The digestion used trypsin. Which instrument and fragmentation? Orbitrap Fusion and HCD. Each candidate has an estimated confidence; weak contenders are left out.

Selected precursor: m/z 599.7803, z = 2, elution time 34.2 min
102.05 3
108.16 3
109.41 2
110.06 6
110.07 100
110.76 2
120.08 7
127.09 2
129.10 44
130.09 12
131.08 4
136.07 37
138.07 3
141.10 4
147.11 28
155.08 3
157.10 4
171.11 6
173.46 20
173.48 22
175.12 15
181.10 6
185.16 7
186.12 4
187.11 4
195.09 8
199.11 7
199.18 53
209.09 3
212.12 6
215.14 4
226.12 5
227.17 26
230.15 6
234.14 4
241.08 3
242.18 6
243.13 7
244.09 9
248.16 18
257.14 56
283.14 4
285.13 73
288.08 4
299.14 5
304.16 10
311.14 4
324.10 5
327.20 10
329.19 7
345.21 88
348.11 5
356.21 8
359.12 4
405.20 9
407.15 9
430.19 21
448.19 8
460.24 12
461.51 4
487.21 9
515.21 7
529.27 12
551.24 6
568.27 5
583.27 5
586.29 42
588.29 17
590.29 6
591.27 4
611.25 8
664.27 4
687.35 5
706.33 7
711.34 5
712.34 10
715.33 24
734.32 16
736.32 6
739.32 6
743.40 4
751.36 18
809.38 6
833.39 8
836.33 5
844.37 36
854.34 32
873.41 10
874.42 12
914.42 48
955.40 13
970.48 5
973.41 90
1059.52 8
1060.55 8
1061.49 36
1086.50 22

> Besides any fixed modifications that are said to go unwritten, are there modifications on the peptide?
No modifications to list.

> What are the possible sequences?
1. HFYYQDPTK: 99%

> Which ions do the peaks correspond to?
{"110.07": "H immonium", "120.08": "F immonium", "129.10": "y1-H2O", "130.09": "y1-NH3", "136.07": "Y immonium", "147.11": "y1", "171.11": "int. PT-CO", "181.10": "int. PT-H2O", "199.11": "int. PT", "230.15": "y2-H2O", "244.09": "int. QD", "248.16": "y2", "257.14": "a2", "283.14": "int. FY-CO", "285.13": "b2", "311.14": "int. FY", "327.20": "y3-H2O", "345.21": "y3", "407.15": "int. YQD", "430.19": "b3-H2O", "448.19": "b3", "460.24": "y4", "583.27": "a4", "591.27": "p-NH3++", "611.25": "b4", "734.32": "y6-NH3", "739.32": "b5", "751.36": "y6", "836.33": "b6-H2O", "854.34": "b6", "914.42": "y7", "1061.49": "y8"}

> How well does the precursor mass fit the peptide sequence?
Computed m/z 599.7800, giving +0.5 ppm error.